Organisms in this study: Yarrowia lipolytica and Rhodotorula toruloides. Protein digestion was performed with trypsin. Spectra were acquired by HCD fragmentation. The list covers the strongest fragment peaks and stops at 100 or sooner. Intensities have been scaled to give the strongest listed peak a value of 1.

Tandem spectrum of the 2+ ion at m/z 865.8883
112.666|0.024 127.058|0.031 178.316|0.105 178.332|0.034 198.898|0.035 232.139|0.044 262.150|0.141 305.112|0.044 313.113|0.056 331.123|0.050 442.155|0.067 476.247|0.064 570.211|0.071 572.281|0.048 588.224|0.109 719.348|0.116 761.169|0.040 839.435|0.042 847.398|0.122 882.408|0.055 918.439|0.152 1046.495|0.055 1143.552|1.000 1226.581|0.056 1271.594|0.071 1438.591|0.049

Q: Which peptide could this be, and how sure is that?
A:
* ADGSEQPQAQGWVDSR, almost certain

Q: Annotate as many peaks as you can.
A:
* 262.150 = y2+
* 313.113 = b4-H2O+
* 331.123 = b4+
* 442.155 = b5-H2O+
* 476.247 = y4+
* 570.211 = b6-H2O+
* 572.281 = y10++
* 588.224 = b6+
* 719.348 = y6+
* 847.398 = y7+
* 918.439 = y8+
* 1046.495 = y9+
* 1143.552 = y10+
* 1271.594 = y11+

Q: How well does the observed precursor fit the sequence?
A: The calculated m/z is 865.8901, so the error is -2.0 ppm.